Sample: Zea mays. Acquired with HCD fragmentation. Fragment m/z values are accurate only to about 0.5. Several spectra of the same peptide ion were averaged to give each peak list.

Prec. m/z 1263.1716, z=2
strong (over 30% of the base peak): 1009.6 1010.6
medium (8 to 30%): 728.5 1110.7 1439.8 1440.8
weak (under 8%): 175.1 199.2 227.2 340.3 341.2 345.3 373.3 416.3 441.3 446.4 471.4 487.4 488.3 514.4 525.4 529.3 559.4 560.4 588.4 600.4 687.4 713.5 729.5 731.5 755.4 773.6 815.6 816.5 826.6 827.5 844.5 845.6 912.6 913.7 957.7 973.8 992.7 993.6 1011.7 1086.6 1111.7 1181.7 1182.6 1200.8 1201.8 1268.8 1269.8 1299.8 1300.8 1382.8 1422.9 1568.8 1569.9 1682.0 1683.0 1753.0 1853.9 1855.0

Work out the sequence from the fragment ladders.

Precursor m/z = 1263.1716, charge = 2+, neutral mass = 2524.329 Da.

y ions read from the C-terminal end; the starting point is water plus a proton (19.018):
y1 175.1: +156.1 = R
y3 345.3: +170.2 = perhaps A + V, or G + L/I (order unknown)
y4 416.3: +71.0 = A
y6 560.4: +144.1 = perhaps G + S (order unknown)
y8 728.5: +168.1 = perhaps A + P (order unknown)
y9 815.6: +87.1 = S
y10 912.6: +97.0 = P
y11 1009.6: +97.0 = P
y12 1110.7: +101.1 = T
y13 1181.7: +71.0 = A
y14 1268.8: +87.1 = S
y15 1382.8: +114.0 = N
y16 1439.8: +57.0 = G
y17 1568.8: +129.0 = E
y18 1682.0: +113.2 = L/I
y19 1753.0: +71.0 = A
y20 1853.9: +100.9 = T
Subtracting the last y ion from MH+: 671.4 = a stretch that the mass alone does not identify

Start at 1.007 (a proton) and follow the b series from the N-terminus:
b2 227.2: +226.2 = perhaps E + P, or L/I + L/I (order unknown)
b3 340.3: +113.1 = L/I
b4 487.4: +147.1 = F
b ion 773.6: +286.2 = a stretch that the mass alone does not identify
b ion 844.5: +70.9 = A
b ion 957.7: +113.2 = L/I
b ion 1086.6: +128.9 = E

Between the cleavages of b 487.4 and y 1853.9, by the precursor mass: 185.0 = perhaps A + N, or G + K/Q (order unknown)

What the steps support is {226.2}LF{185.0}TALEGNSATPPS{168.1}{144.1}A{170.2}R; they leave the rest open. Read L as L or I.

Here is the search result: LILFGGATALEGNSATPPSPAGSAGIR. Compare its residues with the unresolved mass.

226.2: LI, 226.168 by calculation
185.0: GGA, 185.080 by calculation
168.1: PA, 168.090 by calculation
144.1: GS, 144.053 by calculation
170.2: GI, 170.106 by calculation
Whole peptide: calculated 2524.329 Da, measured 2524.329.

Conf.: 99%
Ion assignments: y1 175.1 | a2 199.2 | b2 227.2 | b3 340.3 | y3 345.3 | y4 416.3 | b4 487.4 | y6 560.4 | y8 728.5 | y8 isotope 729.5 | b8-H2O 755.4 | b8 773.6 | y9 815.6 | b9-H2O 826.6 | b9 844.5 | y10 912.6 | y10 isotope 913.7 | b10 957.7 | y11-NH3 992.7 | y11-NH3 isotope 993.6 | y11 1009.6 | y11 isotope 1010.6 | b11 1086.6 | y12 1110.7 | y12 isotope 1111.7 | y13 1181.7 | y13 isotope 1182.6 | y14 1268.8 | y14 isotope 1269.8 | y15 1382.8 | y16-NH3 1422.9 | y16 1439.8 | y16 isotope 1440.8 | y17 1568.8 | y17 isotope 1569.9 | y18 1682.0 | y19 1753.0 | y20 1853.9 | y20 isotope 1855.0